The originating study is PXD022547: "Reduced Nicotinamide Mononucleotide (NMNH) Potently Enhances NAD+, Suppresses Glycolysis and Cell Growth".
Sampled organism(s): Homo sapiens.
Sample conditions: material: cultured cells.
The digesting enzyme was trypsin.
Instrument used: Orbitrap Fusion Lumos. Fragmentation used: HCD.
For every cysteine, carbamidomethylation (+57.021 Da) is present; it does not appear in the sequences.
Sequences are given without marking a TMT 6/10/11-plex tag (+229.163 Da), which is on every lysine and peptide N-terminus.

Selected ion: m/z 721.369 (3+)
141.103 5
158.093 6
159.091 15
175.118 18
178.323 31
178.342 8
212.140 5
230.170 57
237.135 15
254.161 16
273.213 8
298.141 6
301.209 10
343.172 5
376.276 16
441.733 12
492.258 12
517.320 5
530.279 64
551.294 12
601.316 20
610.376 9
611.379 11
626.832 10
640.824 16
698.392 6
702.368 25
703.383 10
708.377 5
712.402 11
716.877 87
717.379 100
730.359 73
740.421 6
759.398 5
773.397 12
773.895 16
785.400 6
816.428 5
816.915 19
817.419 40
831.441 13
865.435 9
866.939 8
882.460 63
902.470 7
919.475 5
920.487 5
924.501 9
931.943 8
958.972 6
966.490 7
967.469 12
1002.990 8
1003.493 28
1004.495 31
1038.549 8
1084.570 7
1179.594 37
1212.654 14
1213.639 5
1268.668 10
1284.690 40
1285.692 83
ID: AGGDAEPRPAEPPAWAGGAR, probability 0.99
Modifications: only the fixed ones
Chemical formula: C91[13C]4H145N28[15N]O29
Share of listed intensity explained: 59%
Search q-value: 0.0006
Source protein: Serine/threonine-protein phosphatase PGAM5, mitochondrial (PGAM5, Q96HS1)
Residues: 33-52
Precursor neutral mass: 2161.085 Da
Stretches of unproven order: G2-D4, P7-R8, P9-E11, P13-A14, W15-G18
Fragment ions: 175.118 (y1); 785.400 (y8); 882.460 (y9); 441.733 (y9 2+); 1179.594 (y12); 716.877 (y14 2+); 816.915 (y16 2+); 301.209 (b1); 530.279 (b4); 601.316 (b5); 730.359 (b6); 492.258 (b8 2+); 640.824 (b11 2+); 773.397 (b14 2+); 958.972 (b18 2+); 158.093 (y1-NH3); 343.172 (y4-NH3); 865.435 (y9-NH3); 966.490 (b8-NH3); 273.213 (a1); 702.368 (a6); 254.161 (internal-PR); 298.141 (internal-AEP); 551.294 (internal-PRPAE); 159.091 (imm(W)); 230.170 (whole tag); 717.379 (y14 2+ iso1); 773.895 (b14 2+ iso1)